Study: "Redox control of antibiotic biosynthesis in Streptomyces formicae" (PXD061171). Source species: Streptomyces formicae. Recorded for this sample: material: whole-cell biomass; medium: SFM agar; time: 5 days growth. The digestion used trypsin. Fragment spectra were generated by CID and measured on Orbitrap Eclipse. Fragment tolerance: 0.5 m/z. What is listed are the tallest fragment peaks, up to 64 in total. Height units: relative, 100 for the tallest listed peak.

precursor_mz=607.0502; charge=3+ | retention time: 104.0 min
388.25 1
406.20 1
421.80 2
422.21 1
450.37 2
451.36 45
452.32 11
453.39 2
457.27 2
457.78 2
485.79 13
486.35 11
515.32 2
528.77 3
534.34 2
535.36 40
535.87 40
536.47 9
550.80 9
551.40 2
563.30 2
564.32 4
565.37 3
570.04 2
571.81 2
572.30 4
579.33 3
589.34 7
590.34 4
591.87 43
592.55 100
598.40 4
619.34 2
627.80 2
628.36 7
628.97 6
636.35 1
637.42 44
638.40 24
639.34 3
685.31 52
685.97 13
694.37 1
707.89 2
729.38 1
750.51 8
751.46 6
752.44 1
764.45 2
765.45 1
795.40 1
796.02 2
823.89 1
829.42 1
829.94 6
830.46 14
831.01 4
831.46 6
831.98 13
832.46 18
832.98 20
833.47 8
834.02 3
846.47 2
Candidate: [TMTpro]-DPLVLAGVLWK[TMTpro]
Assignment confidence: probable, 90%
Mods: a TMTpro tag on the N-terminus and a TMTpro tag on K11; Chemical formula: C75[13C]14H145N15[15N]4O20; Monoisotopic mass: 1818.1264 Da; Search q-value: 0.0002; Protein: DNA-directed RNA polymerase specialized sigma24 family protein (KY5_2215, A0A291Q6W4); Protein positions: 582-592; Species: Streptomyces formicae; Order not fixed by the main ion series: D1-G7
Interpreted peaks: 451.36 y1 | 452.32 y1 iso1 | 485.79 b7++ | 535.36 b8++ | 591.87 b9++ | 637.42 y2 | 638.40 y2 iso1 | 685.31 b10++ | 750.51 y3 | 832.46 y4-NH3